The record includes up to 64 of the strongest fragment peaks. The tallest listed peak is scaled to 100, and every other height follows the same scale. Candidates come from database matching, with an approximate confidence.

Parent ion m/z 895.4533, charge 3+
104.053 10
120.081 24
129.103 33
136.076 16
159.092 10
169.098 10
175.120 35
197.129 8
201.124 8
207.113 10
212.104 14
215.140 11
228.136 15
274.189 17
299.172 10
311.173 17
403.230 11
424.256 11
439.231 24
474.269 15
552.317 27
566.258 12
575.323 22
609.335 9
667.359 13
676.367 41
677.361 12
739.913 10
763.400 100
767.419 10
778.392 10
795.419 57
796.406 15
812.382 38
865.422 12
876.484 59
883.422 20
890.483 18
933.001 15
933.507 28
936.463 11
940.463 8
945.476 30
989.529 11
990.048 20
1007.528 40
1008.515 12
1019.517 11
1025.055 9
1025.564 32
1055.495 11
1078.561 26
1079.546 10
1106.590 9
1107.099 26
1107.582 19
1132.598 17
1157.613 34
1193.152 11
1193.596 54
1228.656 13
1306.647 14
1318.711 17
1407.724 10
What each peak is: y1 +R = 175.12 | y2 +V = 274.19 | y3 +E = 403.23 | y4 +A = 474.27 | y5 +T = 575.32 | y6 +T = 676.37 | y7 +S = 763.40 | y8 +L = 876.48 | y9 +M = 1007.53 | y10 +A = 1078.56 | y11 +D = 1193.60 | y13 +TL = 1407.72 | y19 2+ = 945.48 | b5 = 439.23 | b6 +I = 552.32 | b7 +G = 609.34 | b8 +W = 795.42 | y19-H2O 2+ = 936.46 | b8-NH3 = 778.39 | a8 = 767.42 | int(AP) = 169.10 | int(TL-H2O) = 197.13 | int(LS) = 201.12 | int(PN) = 212.10 | int(TL) = 215.14 | int(PNV) = 311.17 | int(PNVI) = 424.26 | int(PNVIGW) = 667.36 | imm(M) = 104.05 | imm(W) = 159.09
Assignment: GAPNVIGWPGEGAATLDAMLSTTAEVR
Reliability: very strong, 99%
Monoisotopic mass: 2683.3276 Da
Precursor mass error: +3.9 ppm
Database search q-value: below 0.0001
Protein: Rhodanese-like domain protein (DVU_1368, Q72CB5)
Measured neutral mass: 2683.338 Da
Residues the ladder does not order: G1-V5, P9-A14, T15-L16

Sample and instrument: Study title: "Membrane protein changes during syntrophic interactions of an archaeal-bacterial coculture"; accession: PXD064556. Organisms in this study: Nitratidesulfovibrio vulgaris str. Hildenborough and Methanococcus maripaludis S2. Recorded for this sample: material: whole cells; medium: CCMA medium, anaerobic, 37 °C; time: stationary phase. Proteolysis was carried out with trypsin. Instrument: Orbitrap Exploris 480; fragmentation: HCD.